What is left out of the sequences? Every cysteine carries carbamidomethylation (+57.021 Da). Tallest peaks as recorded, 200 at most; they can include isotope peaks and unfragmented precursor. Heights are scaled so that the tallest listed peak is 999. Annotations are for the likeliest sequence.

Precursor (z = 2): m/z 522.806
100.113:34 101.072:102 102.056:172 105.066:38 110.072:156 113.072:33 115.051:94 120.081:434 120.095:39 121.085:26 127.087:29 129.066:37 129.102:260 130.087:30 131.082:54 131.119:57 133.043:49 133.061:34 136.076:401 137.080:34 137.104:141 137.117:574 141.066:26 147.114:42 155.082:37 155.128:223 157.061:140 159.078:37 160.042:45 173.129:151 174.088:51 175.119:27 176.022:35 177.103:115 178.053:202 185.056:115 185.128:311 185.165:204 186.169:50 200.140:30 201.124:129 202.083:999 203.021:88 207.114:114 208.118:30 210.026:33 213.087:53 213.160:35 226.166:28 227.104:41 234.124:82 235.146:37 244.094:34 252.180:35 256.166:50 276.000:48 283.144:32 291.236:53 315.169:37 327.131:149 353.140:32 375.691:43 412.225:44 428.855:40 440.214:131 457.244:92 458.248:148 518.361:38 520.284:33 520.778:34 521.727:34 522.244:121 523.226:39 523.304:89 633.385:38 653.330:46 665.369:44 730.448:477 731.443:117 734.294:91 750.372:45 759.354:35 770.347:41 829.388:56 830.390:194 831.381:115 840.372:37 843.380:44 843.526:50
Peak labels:
| m/z | ion |
|---|---|
| 202.083 | b2 |
| 137.117 | y1-H2O |
| 730.448 | y6 |
| 155.128 | y1 |
| 327.131 | int(PDN) |
| 440.214 | int(NLPD) |
| 185.056 | b2-NH3 |
| 291.236 | y2 |
| 174.088 | a2 |
| 843.526 | y7 |
| 412.225 | b4 |
| 633.385 | y5 |
| 518.361 | y4 |
| 315.169 | b3 |
Peptide call: SNLPDNLK(+8.01)K(+8.01) (99%)
Calculated mass: 1043.5946 Da | Bond coverage: 6 of 8 | Residues whose order the peaks leave open: S1-N2, N6-L7

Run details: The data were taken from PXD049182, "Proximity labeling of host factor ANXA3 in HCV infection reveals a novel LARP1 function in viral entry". Experimental condition: organism: Homo sapiens; hepatitis C virus; strain: Huh7.5; material: cell lysate streptavidin pull-down; extract: biotinylated proteins, streptavidin enrichment, in-gel trypsin digest. Protease used: trypsin. How were the spectra acquired? On Q Exactive, using HCD.